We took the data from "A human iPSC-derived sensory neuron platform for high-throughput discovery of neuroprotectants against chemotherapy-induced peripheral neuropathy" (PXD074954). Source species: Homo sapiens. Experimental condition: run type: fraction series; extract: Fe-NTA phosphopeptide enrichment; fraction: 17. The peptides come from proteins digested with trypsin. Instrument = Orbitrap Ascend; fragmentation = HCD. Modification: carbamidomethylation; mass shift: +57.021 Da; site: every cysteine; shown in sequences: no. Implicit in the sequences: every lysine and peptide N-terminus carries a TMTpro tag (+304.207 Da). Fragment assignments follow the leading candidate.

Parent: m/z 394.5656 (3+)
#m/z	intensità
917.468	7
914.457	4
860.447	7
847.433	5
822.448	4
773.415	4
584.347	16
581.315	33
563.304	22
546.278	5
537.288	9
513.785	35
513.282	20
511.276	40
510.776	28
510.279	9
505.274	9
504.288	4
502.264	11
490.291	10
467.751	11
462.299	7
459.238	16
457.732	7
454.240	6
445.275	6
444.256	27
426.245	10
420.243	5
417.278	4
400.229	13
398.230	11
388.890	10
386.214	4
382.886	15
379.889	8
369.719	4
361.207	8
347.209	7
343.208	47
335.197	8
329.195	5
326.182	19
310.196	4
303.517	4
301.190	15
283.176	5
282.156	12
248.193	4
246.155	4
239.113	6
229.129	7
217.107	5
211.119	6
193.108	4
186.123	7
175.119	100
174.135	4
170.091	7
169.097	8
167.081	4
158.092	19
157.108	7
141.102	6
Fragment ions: y1 +R 175.119, y2 +A 246.155, y3 +P 343.208, y4 +T 444.256, y5 +H 581.315, b2 +S[-18.0106]A 445.275, b3++ +R 301.190, b4++ +H 369.719, b5++ +T 420.243, b7++ +PA 504.288, y1-H2O 157.108, y1-NH3 158.092, y2-NH3 229.129, y3-NH3 326.182, y4-H2O 426.245, y5-H2O 563.304, y5-H2O++ 282.156, b3-NH3 584.347, b4-NH3++ 361.207, b5-NH3 822.448, a2 417.278, precursor-NH3+++ 388.890, internal-PA-CO 141.102, internal-PA 169.097, internal-HT-CO 211.119, internal-HT 239.113
Ranking:
#1 S[-18.0106]ARHTPAR (0.85)
PTMs: dehydration on S1
Precursor mass error: -0.0 ppm
Backbone bonds with an ion: 6 of 7
From protein: Transformer-2 protein homolog beta (TRA2B, P62995)
Protein positions: 29-36
Species: Homo sapiens
Neutral mass: 1180.675 Da